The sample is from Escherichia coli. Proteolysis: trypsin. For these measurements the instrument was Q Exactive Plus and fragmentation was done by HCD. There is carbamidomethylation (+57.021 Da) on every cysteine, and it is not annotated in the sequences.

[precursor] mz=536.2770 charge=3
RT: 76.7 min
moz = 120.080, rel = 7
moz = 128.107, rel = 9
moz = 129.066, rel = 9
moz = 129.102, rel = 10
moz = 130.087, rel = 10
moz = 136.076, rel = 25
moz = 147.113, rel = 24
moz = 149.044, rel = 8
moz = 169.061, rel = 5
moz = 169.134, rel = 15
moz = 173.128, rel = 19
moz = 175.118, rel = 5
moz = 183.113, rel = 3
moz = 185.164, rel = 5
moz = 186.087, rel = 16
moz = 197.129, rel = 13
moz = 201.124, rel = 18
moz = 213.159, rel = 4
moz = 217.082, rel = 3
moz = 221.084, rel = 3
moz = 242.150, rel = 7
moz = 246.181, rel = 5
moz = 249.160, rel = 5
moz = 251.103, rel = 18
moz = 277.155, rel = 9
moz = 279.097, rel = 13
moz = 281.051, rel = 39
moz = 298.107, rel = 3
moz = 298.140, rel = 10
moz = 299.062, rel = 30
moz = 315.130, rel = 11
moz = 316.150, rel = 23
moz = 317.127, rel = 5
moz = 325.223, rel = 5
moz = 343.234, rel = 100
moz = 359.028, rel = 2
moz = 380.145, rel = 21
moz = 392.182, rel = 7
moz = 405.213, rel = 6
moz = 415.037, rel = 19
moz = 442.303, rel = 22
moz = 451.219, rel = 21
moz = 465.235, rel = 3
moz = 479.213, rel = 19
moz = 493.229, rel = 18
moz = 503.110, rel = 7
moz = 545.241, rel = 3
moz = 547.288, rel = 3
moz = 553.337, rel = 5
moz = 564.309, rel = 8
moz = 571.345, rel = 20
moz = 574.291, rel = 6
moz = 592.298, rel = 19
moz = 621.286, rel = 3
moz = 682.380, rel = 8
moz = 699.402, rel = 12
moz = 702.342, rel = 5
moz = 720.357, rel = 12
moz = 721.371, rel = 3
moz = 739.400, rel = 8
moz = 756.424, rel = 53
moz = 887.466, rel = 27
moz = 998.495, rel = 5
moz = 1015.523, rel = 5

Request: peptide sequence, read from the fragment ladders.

Given a precursor m/z of 536.2770 and a charge of 3+, the neutral mass equals 1605.809 Da.

y ladder (C-terminus first), start = water + proton (19.018):
y1 147.113: +128.095 = K
y2 246.181: +99.068 = V
y3 343.234: +97.053 = P
y4 442.303: +99.069 = V
y5 571.345: +129.042 = E
y6 699.402: +128.057 = Q
y7 756.424: +57.022 = G
y8 887.466: +131.042 = M
y9 1015.523: +128.057 = Q
Last y ion to MH+: 591.29 = an unresolved gap

Series: b; read from: N-terminus; start: a proton (1.007):
b2 201.124: +200.117 = a gap that may be L/I + S, or T + V (this step gives no order)
b3 316.150: +115.026 = D
b4 479.213: +163.063 = Y
b5 592.298: +113.085 = L/I
b6 720.357: +128.059 = Q

Sequence with mass gaps: <gap 200.117>DYLQMGQEVPVK. Mass does not tell L from I, so L stands for either.

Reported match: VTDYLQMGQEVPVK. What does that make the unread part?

Gap 200.117 -> VT (200.116)
Total: 1605.807 Da calculated, 1605.809 Da from the precursor.

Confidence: confident
Assigned peaks:
  343.23 y3
  756.42 y7
  887.47 y8
  136.08 Imm-Y
  147.11 y1
  316.15 b3
  442.30 y4
  451.22 a4
  380.15 internal-TDY
  571.35 y5
  479.21 b4
  173.13 a2
  592.30 b5
  251.10 internal-DY-CO
  201.12 b2
  493.23 internal-TDYL
  186.09 internal-GQ
  169.13 internal-VP-CO
  279.10 internal-DY
  197.13 internal-VP
  699.40 y6
  720.36 b6
  315.13 internal-GQE
  130.09 y1-NH3
  129.10 y1-H2O
  298.14 b3-H2O
  277.16 internal-YL
  739.40 y7-NH3
  682.38 y6-NH3
  242.15 internal-LQ
  392.18 internal-DYL
  574.29 b5-H2O
  405.21 internal-YLQ
  1015.52 y9
  325.22 y3-H2O
  998.50 y9-NH3
  249.16 internal-YL-CO
  553.34 y5-H2O
  246.18 y2
  317.13 internal-QMG
  702.34 b6-H2O
  217.08 internal-TD
  183.11 b2-H2O